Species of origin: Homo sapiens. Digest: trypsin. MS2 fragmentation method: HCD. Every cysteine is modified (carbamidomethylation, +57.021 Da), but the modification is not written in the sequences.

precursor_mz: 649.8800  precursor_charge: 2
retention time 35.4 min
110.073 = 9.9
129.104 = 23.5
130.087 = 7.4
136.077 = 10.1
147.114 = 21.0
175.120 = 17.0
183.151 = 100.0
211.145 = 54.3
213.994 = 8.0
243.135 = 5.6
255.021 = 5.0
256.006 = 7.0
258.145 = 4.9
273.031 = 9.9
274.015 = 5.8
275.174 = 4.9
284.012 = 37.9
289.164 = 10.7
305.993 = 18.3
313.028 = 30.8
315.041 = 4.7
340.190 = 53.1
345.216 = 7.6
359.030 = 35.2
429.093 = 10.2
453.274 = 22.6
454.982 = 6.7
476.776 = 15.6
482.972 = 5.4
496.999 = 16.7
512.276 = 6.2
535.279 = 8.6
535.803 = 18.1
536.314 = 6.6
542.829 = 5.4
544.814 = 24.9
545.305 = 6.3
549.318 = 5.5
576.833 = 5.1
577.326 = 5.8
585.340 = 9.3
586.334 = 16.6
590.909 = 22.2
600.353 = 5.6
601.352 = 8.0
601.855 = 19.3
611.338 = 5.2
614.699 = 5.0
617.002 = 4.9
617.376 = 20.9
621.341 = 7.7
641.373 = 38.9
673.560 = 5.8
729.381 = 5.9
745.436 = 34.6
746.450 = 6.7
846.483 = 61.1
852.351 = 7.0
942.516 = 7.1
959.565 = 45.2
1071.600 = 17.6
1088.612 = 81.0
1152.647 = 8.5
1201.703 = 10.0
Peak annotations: 147.114: y1 | 275.174: y2 | 617.376: y5 | 745.436: y6 | 846.483: y7 | 959.565: y8 | 1088.612: y9 | 544.814: y9^2 | 1201.703: y10 | 601.352: y10^2 | 211.145: b2 | 340.190: b3 | 453.274: b4 | 1152.647: b10 | 576.833: b10^2 | 129.104: y1-H2O | 130.087: y1-NH3 | 258.145: y2-NH3 | 600.353: y5-NH3 | 535.803: y9-H2O^2 | 536.314: b5-H2O | 183.151: a2 | 641.373: parent-NH3^2 | 243.135: internal-LE
Putative IDs:
1. PLELTQSRVQK: 99%
Mods: none
Elemental formula: C56H99N17O18
Explained intensity: 60%
Protein match: 6-phosphofructo-2-kinase/fructose-2,6-bisphosphatase 3 (PFKFB3, Q16875)
Protein's organism: Homo sapiens
Order taken from the database: S7-V9